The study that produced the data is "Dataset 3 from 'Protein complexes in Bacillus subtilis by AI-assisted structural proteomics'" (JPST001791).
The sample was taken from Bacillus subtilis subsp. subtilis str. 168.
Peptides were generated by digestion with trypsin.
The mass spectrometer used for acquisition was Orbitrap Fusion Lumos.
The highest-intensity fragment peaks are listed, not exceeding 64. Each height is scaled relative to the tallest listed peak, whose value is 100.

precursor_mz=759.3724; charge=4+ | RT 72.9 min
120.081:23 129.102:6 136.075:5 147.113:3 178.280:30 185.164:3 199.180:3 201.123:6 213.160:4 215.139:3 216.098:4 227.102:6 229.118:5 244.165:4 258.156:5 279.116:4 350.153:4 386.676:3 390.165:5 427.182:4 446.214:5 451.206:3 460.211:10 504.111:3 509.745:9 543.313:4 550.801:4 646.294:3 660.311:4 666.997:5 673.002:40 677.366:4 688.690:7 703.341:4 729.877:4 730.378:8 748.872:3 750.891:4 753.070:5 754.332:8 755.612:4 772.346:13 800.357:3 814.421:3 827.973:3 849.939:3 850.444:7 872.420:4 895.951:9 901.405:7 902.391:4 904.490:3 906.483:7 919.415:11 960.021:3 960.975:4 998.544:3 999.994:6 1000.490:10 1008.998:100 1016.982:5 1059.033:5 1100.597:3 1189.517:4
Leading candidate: ESVEVNNFVPEYLTFDAEKLEGTFTR 60%
Precursor neutral mass: 3033.460 Da
Fragment ions: immonium F 120.081 | immonium Y 136.075 | internal VE-CO 201.123 | internal LT 215.139 | internal PE 227.102 | internal VE 229.118 | y2-H2O 258.156 | internal PEY 390.165 | b4-H2O 427.182 | y17(3+) 673.002 | y13-H2O(2+) 748.872 | b7-H2O 754.332 | b7 772.346 | y14(2+) 814.421 | y15(2+) 895.951 | b8-H2O 901.405 | b8-NH3 902.391 | b8 919.415 | y17-H2O(2+) 999.994 | y17-H2O(2+) iso1 1000.490 | y17(2+) 1008.998